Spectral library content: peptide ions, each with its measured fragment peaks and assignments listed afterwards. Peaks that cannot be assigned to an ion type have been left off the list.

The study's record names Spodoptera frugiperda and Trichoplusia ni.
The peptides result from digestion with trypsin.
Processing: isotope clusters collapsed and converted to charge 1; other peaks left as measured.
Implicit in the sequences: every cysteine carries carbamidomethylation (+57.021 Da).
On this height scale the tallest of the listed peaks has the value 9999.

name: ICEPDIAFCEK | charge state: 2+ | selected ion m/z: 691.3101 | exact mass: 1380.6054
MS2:
120.081 Th, 335 <immonium F>;
129.102 Th, 182 <y1-H2O>;
133.043 Th, 278 <immonium C(cam)>;
201.123 Th, 303 <int(DI-CO)>;
213.087 Th, 323 <int(PD)>;
229.118 Th, 256 <int(DI)>;
246.127 Th, 998 <a2>;
262.086 Th, 509 <int(CE-CO)>;
274.121 Th, 2293 <b2>;
290.081 Th, 2164 <int(CE)>;
326.172 Th, 507 <int(PDI)>;
403.167 Th, 500 <b3>;
436.187 Th, 1763 <y3>;
490.227 Th, 346 <y8(2+)>;
583.256 Th, 1899 <y4>;
654.296 Th, 2157 <y5>;
767.380 Th, 1349 <y6>;
882.402 Th, 965 <y7>;
979.459 Th, 9999 <y8>;
1090.479 Th, 950 <y9-H2O>;
1108.495 Th, 3022 <y9>;
1268.525 Th, 857 <y10>
END
Assignment confidence: 99%